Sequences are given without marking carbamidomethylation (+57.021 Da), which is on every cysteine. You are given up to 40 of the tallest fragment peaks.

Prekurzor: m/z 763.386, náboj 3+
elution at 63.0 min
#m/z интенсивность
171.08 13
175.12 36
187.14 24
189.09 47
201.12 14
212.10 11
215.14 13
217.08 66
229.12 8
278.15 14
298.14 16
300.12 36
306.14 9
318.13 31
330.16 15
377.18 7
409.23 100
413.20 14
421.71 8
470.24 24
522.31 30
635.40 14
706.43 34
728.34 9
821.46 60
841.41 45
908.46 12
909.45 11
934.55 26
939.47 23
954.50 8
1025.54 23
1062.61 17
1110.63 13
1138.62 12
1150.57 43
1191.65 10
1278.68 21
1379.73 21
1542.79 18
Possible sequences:
#1 SETLDTVYTSEQIDALLPHR (almost certain, 99%)
Modified residues: none | Share of listed intensity explained: 69% | Bonds covered: 14 of 19 | Source protein: 3-hydroxyacyl-[acyl-carrier-protein] dehydratase (PTTT1_LOCUS49692, A0A8J9SHF7) | Species: Phaeodactylum tricornutum | Observed mass: 2287.136 Da | Order taken from the database: S1-E2, L4-V7, P18-H19
Labelled peaks:
175.12,y1+
187.14,TL-CO internal
189.09,a2+
201.12,TV internal
215.14,TL internal
217.08,b2+
229.12,LD internal
300.12,b3-H2O+
318.13,b3+
330.16,TLD internal
409.23,y3+
413.20,b4-H2O+
522.31,y4+
635.40,y5+
706.43,y6+
728.34,b7-H2O+
821.46,y7+
934.55,y8+
1062.61,y9+
1191.65,y10+
1278.68,y11+
1379.73,y12+
1542.79,y13+

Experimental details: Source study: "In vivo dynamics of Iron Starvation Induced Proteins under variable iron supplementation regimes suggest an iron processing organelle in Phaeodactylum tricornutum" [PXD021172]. Sampled organism(s): Phaeodactylum tricornutum. Conditions of this sample: material: cells. The peptides result from digestion with trypsin. Spectra were acquired on Q Exactive Plus.